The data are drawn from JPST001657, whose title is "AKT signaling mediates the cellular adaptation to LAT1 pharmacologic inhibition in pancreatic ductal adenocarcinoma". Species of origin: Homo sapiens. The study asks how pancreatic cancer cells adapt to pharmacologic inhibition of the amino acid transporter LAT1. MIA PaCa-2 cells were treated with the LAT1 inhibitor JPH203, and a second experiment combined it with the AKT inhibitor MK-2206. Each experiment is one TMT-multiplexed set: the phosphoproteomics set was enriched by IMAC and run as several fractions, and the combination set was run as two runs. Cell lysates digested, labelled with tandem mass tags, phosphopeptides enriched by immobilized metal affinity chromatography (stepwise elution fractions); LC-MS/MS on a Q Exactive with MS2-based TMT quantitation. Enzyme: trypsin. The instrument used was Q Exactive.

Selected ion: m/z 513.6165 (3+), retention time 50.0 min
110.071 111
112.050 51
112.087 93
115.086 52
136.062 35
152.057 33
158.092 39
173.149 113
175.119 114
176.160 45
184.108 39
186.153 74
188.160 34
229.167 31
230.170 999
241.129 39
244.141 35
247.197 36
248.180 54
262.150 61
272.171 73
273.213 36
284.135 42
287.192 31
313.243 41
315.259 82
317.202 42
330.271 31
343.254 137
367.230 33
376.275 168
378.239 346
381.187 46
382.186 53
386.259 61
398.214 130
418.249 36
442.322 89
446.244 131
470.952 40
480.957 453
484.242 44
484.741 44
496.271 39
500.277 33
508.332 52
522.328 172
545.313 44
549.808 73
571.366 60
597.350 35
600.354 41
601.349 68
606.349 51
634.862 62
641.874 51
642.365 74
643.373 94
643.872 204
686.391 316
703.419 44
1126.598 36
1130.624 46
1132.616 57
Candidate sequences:
1. (tmt)-LVEDK(tmt)PGS(ph)R [confident]
PTMs: a TMT 6/10/11-plex tag on the N-terminus, a TMT 6/10/11-plex tag on K5 and phosphorylation on S8 | Elemental formula: C58[13C]8H114N15[15N]2O22P | Precursor error: +0.4 ppm | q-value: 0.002 | Protein's organism: Homo sapiens | Residues the ladder does not order: P6-S8
Labelled peaks:
| m/z | ion |
|---|---|
| 112.087 | immonium R-NH3 |
| 158.092 | y1-NH3 |
| 175.119 | y1 |
| 230.170 | cleaved tag |
| 244.141 | y2-H3PO4 |
| 315.259 | a1 |
| 343.254 | b1 |
| 378.239 | y5-H3PO4²⁺ |
| 398.214 | y4-H3PO4 |
| 442.322 | b2 |
| 480.957 | parent-H3PO4³⁺ |
| 484.741 | y6²⁺ |
| 500.277 | y7-H3PO4²⁺ |
| 522.328 | b5²⁺ |
| 549.808 | y8-H3PO4²⁺ |
| 571.366 | b3 |
| 686.391 | b4 |